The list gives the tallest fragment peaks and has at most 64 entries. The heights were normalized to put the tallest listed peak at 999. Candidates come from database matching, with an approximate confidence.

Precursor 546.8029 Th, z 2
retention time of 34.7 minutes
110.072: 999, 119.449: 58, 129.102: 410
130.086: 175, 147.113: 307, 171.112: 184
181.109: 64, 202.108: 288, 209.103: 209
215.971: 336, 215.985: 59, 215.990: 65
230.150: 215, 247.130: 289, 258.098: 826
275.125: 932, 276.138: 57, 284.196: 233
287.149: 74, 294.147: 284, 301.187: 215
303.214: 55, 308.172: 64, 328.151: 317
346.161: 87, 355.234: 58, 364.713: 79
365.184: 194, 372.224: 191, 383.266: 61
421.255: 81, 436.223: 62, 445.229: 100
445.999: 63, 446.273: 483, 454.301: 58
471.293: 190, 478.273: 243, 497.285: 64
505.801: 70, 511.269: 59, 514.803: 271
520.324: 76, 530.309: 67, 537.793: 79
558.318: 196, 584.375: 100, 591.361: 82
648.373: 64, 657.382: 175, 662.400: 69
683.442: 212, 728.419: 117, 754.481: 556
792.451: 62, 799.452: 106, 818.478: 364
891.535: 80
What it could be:
1. HHAVIVAAM(+15.99)K (confidence 99%)
Modifications: oxidation on M9
Molecular formula: C48H81N15O12S
Theoretical neutral mass: 1091.5910 Da
Precursor error: +0.2 ppm
Intensity explained: 79%
Residues whose order the peaks leave open: none
Marked peaks: {"y1": 147.113, "y2": 294.147, "y3": 365.184, "y4": 436.223, "y6": 648.373, "y8": 818.478, "y9 2+": 478.273, "b2": 275.125, "b3": 346.161, "b4": 445.229, "b5": 558.318, "b6": 657.382, "b7": 728.419, "b7 2+": 364.713, "b8": 799.452, "y1-H2O": 129.102, "y1-NH3": 130.086, "y2-CH4SO": 230.150, "y2-H2O": 276.138, "y3-CH4SO": 301.187, "y4-CH4SO": 372.224, "y5-CH4SO": 471.293, "y6-CH4SO": 584.375, "y7-CH4SO": 683.442, "y8-CH4SO": 754.481, "y9-CH4SO": 891.535, "y9-CH4SO 2+": 446.273, "b3-H2O": 328.151, "a2": 247.130, "prec-CH4SO 2+": 514.803, "prec-H2O 2+": 537.793, "internal AV": 171.112, "internal HA-CO": 181.109, "internal HA": 209.103, "internal AVI": 284.196, "internal HAV": 308.172, "internal IVAA": 355.234, "internal AVIV": 383.266, "internal HAVI": 421.255, "imm. H": 110.072}

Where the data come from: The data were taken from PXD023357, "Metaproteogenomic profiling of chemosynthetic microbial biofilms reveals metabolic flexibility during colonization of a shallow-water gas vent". The proteins underwent trypsin digestion.